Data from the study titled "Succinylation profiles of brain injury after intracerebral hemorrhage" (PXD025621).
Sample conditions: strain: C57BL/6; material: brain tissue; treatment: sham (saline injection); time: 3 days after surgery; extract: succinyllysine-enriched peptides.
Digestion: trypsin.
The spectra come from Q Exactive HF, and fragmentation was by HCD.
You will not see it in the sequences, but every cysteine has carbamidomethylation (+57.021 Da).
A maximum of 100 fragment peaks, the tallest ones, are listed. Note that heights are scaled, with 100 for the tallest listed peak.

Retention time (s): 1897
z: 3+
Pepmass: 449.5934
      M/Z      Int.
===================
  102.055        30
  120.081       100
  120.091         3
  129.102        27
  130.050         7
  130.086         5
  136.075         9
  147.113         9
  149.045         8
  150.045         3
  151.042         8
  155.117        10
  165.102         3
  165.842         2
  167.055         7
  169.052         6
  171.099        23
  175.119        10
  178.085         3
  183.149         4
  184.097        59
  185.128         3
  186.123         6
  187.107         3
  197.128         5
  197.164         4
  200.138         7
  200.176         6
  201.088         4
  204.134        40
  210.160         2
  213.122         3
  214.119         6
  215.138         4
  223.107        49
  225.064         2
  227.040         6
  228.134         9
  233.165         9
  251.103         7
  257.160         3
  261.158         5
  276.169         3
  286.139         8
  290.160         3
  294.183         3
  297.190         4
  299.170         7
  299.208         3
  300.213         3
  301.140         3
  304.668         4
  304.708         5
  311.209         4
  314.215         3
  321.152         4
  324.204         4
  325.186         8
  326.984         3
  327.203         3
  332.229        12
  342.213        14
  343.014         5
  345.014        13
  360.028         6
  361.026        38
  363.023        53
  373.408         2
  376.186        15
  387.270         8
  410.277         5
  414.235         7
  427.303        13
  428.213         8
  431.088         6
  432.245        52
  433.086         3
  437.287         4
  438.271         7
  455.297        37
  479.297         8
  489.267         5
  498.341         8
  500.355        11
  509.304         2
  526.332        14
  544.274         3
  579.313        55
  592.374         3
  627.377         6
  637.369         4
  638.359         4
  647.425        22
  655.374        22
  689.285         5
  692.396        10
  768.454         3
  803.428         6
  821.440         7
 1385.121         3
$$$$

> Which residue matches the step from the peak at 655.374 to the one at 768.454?
The interval measures 113.080 and matches leucine or isoleucine (L/I), residue mass 113.084.

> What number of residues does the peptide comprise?
Its length is 11 residues.

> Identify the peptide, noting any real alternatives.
{"KVNLAELFK(+100.02)GK": 0.99}

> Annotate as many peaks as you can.
mz,ion
102.055,E immonium
120.081,F immonium
129.102,y1-H2O
130.086,y1-NH3
147.113,y1
186.123,y2-H2O
187.107,y2-NH3
200.176,a2
204.134,y2
210.160,b2-H2O
290.160,y4²⁺
299.170,NLA internal
314.215,a3
324.204,b3-H2O
325.186,b3-NH3
327.203,VNL internal
342.213,b3
414.235,y3-H2O
427.303,a4
428.213,NLAE internal
432.245,y3
437.287,b4-H2O
438.271,b4-NH3
455.297,b4
489.267,LFK(+100.02) internal
498.341,a5
509.304,b5-NH3
526.332,b5
579.313,y4
627.377,a6
637.369,b6-H2O
655.374,b6
692.396,y5
768.454,b7
803.428,y6-H2O
821.440,y6